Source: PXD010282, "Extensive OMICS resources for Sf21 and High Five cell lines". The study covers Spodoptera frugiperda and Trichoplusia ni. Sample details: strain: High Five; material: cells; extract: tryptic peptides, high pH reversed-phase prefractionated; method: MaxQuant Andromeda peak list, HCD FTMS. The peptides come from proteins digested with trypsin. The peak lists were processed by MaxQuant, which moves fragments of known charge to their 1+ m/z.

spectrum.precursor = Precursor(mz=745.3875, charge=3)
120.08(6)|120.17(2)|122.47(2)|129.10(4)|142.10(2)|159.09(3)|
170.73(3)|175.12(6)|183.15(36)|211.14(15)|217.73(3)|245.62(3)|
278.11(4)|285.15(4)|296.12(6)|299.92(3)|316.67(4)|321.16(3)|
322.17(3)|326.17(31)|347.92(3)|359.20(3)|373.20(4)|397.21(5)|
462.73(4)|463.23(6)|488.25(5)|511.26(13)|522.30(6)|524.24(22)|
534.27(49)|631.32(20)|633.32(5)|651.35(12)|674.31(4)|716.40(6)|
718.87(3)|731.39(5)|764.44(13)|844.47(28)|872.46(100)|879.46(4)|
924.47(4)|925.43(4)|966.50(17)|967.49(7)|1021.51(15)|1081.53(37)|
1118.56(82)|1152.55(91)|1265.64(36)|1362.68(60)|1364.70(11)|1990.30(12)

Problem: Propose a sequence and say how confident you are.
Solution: RTFEPLQPIADSDIESFLR
Match confidence: very strong, 99%

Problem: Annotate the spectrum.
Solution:
120.08	Imm-F
175.12	y1
183.15	int PL-CO
211.14	int PL
326.17	y5++
397.21	int PIAD
522.30	y4
534.27	b4
631.32	b5
633.32	y11++
651.35	y5
764.44	y6
844.47	a7
872.46	b7
879.46	y7
966.50	y8
1021.51	b18-H2O++
1081.53	y9
1152.55	y10
1265.64	y11
1362.68	y12